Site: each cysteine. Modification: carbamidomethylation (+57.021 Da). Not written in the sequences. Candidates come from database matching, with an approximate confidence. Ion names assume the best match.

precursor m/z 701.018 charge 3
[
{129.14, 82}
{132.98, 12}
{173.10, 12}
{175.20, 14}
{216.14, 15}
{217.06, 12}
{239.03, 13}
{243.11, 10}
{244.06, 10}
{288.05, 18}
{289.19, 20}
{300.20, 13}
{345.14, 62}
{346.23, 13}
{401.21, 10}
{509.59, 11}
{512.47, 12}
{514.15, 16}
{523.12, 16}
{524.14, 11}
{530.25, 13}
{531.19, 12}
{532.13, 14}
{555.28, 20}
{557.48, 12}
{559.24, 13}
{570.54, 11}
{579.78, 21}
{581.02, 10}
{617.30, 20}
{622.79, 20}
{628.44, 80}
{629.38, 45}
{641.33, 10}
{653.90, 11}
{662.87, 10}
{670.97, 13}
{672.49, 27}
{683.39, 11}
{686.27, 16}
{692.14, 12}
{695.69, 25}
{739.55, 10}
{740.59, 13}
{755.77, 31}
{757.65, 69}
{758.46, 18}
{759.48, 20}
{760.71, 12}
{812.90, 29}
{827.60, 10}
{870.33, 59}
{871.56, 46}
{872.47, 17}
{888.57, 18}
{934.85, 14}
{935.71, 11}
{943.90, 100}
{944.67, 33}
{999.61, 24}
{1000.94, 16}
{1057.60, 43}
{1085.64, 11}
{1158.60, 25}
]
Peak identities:
- 175.20: y1
- 216.14: b2
- 288.05: y2
- 345.14: y3
- 559.24: y5
- 617.30: y11²⁺
- 662.87: b11-H2O²⁺
- 672.49: y6
- 755.77: y13²⁺
- 759.48: y7
- 870.33: y15²⁺
- 888.57: y8
- 943.90: y16²⁺
- 1085.64: b9
Match: SKFDNLYGCKESLVDGIR
Estimated confidence: 99%
Species: Methylorubrum extorquens
Precursor neutral mass: 2100.032 Da

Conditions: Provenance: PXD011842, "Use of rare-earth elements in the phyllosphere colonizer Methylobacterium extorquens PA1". The sample material stems from Methylorubrum extorquens PA1. The protease used was trypsin. MS2 spectra: HCD, acquired on Orbitrap Fusion. MS2 resolution: low (0.5 m/z tolerance).